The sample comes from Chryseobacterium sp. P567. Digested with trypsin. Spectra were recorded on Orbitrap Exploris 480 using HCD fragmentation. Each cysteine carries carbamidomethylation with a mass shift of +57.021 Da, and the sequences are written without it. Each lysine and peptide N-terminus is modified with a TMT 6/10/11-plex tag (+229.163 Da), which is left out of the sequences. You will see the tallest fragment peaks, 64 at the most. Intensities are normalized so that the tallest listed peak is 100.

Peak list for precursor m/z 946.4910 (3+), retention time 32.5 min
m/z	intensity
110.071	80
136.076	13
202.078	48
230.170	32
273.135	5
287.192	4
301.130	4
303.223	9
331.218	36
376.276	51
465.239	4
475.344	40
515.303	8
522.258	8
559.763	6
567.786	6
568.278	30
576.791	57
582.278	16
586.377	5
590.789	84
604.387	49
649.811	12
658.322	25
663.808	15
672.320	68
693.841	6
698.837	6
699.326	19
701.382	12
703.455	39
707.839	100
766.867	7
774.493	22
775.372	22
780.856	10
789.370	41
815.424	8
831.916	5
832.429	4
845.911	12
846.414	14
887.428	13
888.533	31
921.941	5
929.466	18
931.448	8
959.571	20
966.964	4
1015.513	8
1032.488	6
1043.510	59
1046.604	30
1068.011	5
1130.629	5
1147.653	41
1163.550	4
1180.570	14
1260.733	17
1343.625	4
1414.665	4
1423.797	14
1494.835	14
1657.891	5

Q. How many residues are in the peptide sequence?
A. Peptide length = 21 residues.

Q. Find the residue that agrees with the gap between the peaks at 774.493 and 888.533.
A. That is a gap of 114.040, so it matches asparagine (N) (residue mass 114.043).

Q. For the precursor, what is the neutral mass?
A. 2836.451 Da, obtained as 3 × (m/z − 1.00728).

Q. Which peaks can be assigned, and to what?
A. 376.28 = y1 | 475.34 = y2 | 604.39 = y3 | 703.46 = y4 | 774.49 = y5 | 888.53 = y6 | 959.57 = y7 | 1046.60 = y8 | 1147.65 = y9 | 1260.73 = y10 | 1423.80 = y11 | 1494.84 = y12 | 1657.89 = y13 | 331.22 = b1 | 515.30 = b3 | 701.38 = b4 | 815.42 = b5 | 929.47 = b6 | 1043.51 = b7 | 1180.57 = b8 | 590.79 = b8^2+ | 1343.63 = b9 | 672.32 = b9^2+ | 1414.67 = b10 | 707.84 = b10^2+ | 789.37 = b11^2+ | 845.91 = b12^2+ | 1032.49 = b16^2+ | 1068.01 = b17^2+ | 586.38 = y3-H2O | 1130.63 = y9-NH3 | 1163.55 = b8-NH3 | 582.28 = b8-NH3^2+ | 663.81 = b9-NH3^2+ | 698.84 = b10-H2O^2+ | 699.33 = b10-NH3^2+ | 780.86 = b11-NH3^2+ | 887.43 = b13-H2O^2+ | 966.96 = b15-NH3^2+ | 303.22 = a1 | 1015.51 = a7 | 273.14 = WN-CO internal | 301.13 = WN internal | 110.07 = imm H | 136.08 = imm Y | 230.17 = cleaved tag | 846.41 = b12^2+ M+1

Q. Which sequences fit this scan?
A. TPSWNNNHYAYLTSANAVEVK (near certain, 99%)

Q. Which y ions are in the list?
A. y1, y2, y3, y4, y5, y6, y7, y8, y9, y10, y11, y12 and y13.